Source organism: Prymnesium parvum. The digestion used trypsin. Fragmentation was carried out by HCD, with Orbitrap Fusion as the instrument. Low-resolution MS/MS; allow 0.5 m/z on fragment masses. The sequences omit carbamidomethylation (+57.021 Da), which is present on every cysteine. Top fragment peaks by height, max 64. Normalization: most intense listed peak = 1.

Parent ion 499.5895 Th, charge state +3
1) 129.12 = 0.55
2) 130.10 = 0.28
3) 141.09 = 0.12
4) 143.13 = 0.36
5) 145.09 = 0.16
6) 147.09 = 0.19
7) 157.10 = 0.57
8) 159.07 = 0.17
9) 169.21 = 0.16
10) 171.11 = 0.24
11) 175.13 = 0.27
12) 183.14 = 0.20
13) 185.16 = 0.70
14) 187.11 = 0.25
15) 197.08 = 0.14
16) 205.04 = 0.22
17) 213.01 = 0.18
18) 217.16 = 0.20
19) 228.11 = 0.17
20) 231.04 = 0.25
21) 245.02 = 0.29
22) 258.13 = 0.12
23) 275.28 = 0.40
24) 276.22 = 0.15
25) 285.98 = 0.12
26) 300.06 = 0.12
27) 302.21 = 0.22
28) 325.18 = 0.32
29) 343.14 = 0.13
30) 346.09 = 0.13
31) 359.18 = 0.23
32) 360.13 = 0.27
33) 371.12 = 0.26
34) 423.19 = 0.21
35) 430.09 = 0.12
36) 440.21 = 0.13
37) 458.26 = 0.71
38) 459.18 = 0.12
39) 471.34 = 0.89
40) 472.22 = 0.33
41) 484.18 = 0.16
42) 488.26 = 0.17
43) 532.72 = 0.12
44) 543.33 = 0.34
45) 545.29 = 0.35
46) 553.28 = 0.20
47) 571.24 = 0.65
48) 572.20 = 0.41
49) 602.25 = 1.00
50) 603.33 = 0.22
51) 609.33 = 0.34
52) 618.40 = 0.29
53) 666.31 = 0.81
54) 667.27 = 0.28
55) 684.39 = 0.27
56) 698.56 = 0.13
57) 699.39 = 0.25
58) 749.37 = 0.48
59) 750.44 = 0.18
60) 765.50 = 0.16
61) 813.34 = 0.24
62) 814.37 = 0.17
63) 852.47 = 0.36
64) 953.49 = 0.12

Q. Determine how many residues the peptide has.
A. Residues: 13.

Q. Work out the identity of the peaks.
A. 147.09 [y1] | 275.28 [y2] | 471.34 [y4] | 618.40 [y5] | 765.50 [y6] | 852.47 [y7] | 953.49 [y8] | 185.16 [b2] | 440.21 [b8^2] | 129.12 [y1-18] | 553.28 [b10-18^2] | 157.10 [a2] | 472.22 [y4 M+1]

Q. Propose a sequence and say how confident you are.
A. IADDETSFFPVKK
Estimated probability: 99%

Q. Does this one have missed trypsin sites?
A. 1, C-terminal to K12.

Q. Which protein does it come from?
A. MIR domain-containing protein (AB1Y20_000761, A0AB34K5R9), residues 2533 to 2545.

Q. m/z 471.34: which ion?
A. What appears at m/z 471.34 is y4, namely the last 4 residues (PVKK), charge 1+.